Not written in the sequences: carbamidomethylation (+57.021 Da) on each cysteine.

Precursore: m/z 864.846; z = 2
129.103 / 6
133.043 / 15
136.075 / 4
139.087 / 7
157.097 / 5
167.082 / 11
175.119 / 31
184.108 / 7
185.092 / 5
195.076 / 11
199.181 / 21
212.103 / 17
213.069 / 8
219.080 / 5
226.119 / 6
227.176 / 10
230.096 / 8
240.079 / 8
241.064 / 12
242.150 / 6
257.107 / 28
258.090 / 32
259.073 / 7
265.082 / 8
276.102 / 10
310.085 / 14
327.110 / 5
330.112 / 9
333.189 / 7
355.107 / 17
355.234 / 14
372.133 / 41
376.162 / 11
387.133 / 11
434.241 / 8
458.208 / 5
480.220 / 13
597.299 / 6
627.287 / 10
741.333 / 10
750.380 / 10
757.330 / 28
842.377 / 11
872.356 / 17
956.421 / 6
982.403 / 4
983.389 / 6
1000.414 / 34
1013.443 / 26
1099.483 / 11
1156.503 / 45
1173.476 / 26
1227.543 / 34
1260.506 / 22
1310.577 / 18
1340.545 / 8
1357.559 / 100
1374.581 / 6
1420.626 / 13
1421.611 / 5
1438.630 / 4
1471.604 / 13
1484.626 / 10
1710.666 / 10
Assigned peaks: 133.043 is a_1, 157.097 is int PS-CO, 167.082 is int PS-H2O, 175.119 is y_1, 184.108 is int PN-CO, 185.092 is int PS, 212.103 is int PN, 230.096 is a_2, 240.079 is b_2-H2O, 258.090 is b_2, 355.107 is b_3-NH3, 372.133 is b_3, 376.162 is y_2-NH3, 480.220 is y_3, 627.287 is y_4, 741.333 is y_5, 842.377 is y_6, 956.421 is y_7, 1013.443 is y_8, 1173.476 is y_9, 1260.506 is y_10, 1357.559 is y_11, 1471.604 is y_12
Peptide candidates:
#1 CPNPSCGNTNFSW[+31.9898]R | 90%
Formula: C70H101N23O25S2; Theoretical neutral mass: 1727.6780 Da; Matched intensity: 48%; Precursor neutral mass: 1727.677 Da; Order not shown by the fragments: C1-P2, S12-W13

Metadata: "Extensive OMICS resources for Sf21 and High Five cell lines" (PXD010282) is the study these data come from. Organisms in this study: Spodoptera frugiperda and Trichoplusia ni. The sample: strain: Sf21; material: cells; extract: tryptic peptides, high pH reversed-phase prefractionated; method: MaxQuant Andromeda peak list, HCD FTMS. Proteolysis was carried out with trypsin. The peak lists were processed by MaxQuant, which moves fragments of known charge to their 1+ m/z.